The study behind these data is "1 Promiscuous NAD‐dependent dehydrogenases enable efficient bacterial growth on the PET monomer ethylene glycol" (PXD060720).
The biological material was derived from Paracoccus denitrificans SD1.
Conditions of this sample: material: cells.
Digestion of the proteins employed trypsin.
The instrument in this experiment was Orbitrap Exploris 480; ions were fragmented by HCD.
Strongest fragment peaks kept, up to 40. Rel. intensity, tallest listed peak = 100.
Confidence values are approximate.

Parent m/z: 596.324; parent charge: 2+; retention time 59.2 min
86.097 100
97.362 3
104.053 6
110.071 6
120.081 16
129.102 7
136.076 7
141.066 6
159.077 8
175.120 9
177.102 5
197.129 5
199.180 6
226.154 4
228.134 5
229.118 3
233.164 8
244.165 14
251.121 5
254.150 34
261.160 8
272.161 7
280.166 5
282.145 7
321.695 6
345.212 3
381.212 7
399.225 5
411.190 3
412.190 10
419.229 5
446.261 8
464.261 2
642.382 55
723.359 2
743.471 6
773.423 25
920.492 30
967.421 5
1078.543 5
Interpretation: GTIFMPVTTPK (confident)
Mods: none; Theoretical neutral mass: 1190.6369 Da; Share of listed intensity explained: 78%; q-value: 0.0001; Source protein: L-threonine dehydratase (ilvA, A1AZB5); Taxon: Paracoccus denitrificans; Precursor neutral mass: 1190.633 Da; Order not fixed by the main ion series: G1-T2, P6-V7, P10-K11
Peak annotations:
| m/z | ion |
|---|---|
| 244.17 | y_2 |
| 345.21 | y_3 |
| 446.26 | y_4 |
| 642.38 | y_6 |
| 321.70 | y_6²⁺ |
| 773.42 | y_7 |
| 920.49 | y_8 |
| 159.08 | b_2 |
| 272.16 | b_3 |
| 419.23 | b_4 |
| 129.10 | y_1-H2O |
| 226.15 | y_2-H2O |
| 141.07 | b_2-H2O |
| 254.15 | b_3-H2O |
| 197.13 | int PV |
| 233.16 | int IF-CO |
| 261.16 | int IF |
| 399.23 | int PVTT |
| 86.10 | Imm-L/I |
| 104.05 | Imm-M |
| 120.08 | Imm-F |